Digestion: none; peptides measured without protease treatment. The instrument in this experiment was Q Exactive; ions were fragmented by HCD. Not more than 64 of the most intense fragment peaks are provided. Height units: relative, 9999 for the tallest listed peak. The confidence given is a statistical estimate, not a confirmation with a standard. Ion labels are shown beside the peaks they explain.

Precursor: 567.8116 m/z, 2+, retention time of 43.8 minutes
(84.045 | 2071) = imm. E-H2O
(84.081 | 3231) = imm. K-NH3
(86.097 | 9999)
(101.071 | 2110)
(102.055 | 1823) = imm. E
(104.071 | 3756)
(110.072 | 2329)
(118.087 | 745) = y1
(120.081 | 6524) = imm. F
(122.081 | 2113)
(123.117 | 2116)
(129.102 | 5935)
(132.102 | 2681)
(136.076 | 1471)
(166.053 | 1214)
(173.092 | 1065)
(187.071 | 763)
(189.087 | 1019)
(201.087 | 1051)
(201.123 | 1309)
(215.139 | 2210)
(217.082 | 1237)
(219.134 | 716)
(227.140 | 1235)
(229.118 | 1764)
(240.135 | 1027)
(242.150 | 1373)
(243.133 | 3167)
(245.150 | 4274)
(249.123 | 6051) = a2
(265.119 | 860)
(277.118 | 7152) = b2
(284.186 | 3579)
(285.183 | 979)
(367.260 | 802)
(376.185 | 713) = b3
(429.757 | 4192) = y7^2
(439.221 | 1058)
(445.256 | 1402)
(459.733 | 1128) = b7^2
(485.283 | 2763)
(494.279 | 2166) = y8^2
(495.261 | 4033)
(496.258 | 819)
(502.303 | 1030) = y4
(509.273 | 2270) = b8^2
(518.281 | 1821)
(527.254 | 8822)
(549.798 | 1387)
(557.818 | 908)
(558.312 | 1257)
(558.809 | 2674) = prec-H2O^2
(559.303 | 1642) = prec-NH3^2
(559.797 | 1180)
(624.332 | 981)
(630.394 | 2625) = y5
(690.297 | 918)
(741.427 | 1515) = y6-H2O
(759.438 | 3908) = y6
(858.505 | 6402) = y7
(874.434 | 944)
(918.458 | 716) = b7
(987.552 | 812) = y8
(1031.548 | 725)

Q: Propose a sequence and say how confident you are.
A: FEVEKREVV
Confidence: 0.99

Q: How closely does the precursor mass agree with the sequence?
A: m/z calculated: 567.8113. Resulting error: +0.5 ppm.

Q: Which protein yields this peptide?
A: Dedicator of cytokinesis protein 4 (DOCK4, Q8N1I0), residues 1456 to 1464.